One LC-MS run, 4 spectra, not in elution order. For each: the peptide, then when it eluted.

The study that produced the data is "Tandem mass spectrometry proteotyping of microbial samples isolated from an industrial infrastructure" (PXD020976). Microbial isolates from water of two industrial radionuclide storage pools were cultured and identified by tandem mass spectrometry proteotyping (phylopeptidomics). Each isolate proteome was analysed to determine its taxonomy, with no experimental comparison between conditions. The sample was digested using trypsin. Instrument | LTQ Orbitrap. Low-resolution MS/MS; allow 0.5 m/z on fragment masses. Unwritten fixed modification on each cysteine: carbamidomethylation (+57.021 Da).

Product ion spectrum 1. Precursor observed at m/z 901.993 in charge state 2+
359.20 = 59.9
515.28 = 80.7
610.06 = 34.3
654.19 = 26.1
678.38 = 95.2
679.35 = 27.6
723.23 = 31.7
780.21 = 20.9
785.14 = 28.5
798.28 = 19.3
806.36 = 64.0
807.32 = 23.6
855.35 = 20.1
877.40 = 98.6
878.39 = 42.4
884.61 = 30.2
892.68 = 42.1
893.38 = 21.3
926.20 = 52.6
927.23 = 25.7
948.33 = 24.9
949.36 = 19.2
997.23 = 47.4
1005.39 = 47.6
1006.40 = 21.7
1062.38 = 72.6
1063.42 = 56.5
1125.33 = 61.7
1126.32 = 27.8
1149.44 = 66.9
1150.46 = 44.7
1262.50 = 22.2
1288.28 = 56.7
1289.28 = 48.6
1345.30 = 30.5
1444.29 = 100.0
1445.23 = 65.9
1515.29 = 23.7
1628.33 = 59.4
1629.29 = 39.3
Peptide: IGVAEALSGGAAQYGVAIR
Match confidence: 99%
Peak annotations:
359.20 y3
515.28 y5
678.38 y6
806.36 y7
877.40 y8
948.33 y9
1005.39 y10
1062.38 y11
1149.44 y12
1262.50 y13
654.19 b7
798.28 b9
855.35 b10
926.20 b11
997.23 b12
1125.33 b13
1288.28 b14
1345.30 b15
723.23 b8-H2O
780.21 b9-H2O
892.68 precursor-H2O++
679.35 y6 iso1
807.32 y7 iso1
878.39 y8 iso1
927.23 b11 iso1
949.36 y9 iso1
1006.40 y10 iso1
1063.42 y11 iso1
1126.32 b13 iso1
1150.46 y12 iso1
1289.28 b14 iso1
RT: 22.6 min

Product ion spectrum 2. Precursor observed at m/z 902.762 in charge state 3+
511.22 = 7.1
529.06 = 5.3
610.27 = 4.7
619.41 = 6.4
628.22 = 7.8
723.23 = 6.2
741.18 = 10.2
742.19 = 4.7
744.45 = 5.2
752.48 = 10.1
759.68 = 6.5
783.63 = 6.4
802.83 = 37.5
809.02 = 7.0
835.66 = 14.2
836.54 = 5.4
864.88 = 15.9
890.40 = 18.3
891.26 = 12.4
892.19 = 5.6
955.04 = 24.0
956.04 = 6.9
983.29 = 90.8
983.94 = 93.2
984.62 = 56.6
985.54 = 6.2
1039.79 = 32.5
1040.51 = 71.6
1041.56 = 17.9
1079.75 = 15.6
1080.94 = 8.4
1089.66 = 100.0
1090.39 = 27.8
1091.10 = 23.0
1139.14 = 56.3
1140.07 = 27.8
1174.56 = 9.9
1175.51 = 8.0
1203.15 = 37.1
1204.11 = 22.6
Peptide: DSVGAVVLGEYEHISEGDEVKCTGR
Match confidence: 99%
Peak annotations:
619.41 y11++
744.45 y13++
809.02 y14++
890.40 y15++
955.04 y16++
983.29 y17++
1039.79 y18++
1089.66 y19++
1139.14 y20++
1174.56 y21++
783.63 y21+++
1203.15 y22++
802.83 y22+++
835.66 y23+++
628.22 b7
741.18 b8
1090.39 b11
742.19 b8 iso1
RT: 21.4 min

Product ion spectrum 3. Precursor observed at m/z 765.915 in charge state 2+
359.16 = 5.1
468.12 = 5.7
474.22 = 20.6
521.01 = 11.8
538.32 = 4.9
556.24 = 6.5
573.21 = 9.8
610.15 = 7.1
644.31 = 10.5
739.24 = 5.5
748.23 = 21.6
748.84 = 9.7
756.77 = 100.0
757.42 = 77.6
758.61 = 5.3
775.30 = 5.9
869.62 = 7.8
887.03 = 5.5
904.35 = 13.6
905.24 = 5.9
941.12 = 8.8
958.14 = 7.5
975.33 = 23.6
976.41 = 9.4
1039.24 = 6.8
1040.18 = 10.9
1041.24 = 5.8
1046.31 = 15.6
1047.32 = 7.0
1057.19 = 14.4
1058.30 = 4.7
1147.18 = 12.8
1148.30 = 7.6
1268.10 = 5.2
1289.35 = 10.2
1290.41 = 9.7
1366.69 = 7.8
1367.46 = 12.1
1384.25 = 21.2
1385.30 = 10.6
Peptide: QIAATAAEMAVDLVK
Match confidence: 99%
Peak annotations:
359.16 y3
474.22 y4
573.21 y5
644.31 y6
775.30 y7
904.35 y8
975.33 y9
1046.31 y10
1147.18 y11
1289.35 y13
958.14 b10
1057.19 b11
468.12 b5-NH3
538.32 b6-H2O
610.15 b7-NH3
739.24 b8-NH3
941.12 b10-NH3
1039.24 b11-H2O
1040.18 b11-NH3
1366.69 b14-H2O
1367.46 b14-NH3
756.77 precursor-H2O++
905.24 y8 iso1
976.41 y9 iso1
1041.24 b11-NH3 iso1
1047.32 y10 iso1
1058.30 b11 iso1
1148.30 y11 iso1
1290.41 y13 iso1
RT: 24.3 min

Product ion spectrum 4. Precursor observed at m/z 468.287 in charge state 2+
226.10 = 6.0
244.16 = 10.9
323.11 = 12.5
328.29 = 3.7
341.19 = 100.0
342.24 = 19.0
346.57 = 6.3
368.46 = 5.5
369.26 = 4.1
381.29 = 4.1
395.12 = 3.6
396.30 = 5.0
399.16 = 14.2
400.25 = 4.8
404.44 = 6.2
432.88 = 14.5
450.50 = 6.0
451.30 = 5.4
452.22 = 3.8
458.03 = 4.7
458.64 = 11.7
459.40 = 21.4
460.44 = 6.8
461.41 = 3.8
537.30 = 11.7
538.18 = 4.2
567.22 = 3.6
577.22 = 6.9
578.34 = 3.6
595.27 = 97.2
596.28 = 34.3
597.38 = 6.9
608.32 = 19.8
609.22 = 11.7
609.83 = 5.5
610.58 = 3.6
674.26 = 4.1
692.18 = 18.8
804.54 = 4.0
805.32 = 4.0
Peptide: AGAKAPVPPK
Match confidence: 99%
Peak annotations:
244.16 y2
341.19 y3
537.30 y5
608.32 y6
432.88 y9++
328.29 b4
399.16 b5
595.27 b7
226.10 y2-H2O
323.11 y3-H2O
381.29 b5-H2O
577.22 b7-H2O
674.26 b8-H2O
459.40 precursor-H2O++
400.25 b5 iso1
538.18 y5 iso1
596.28 b7 iso1
RT: 5.8 min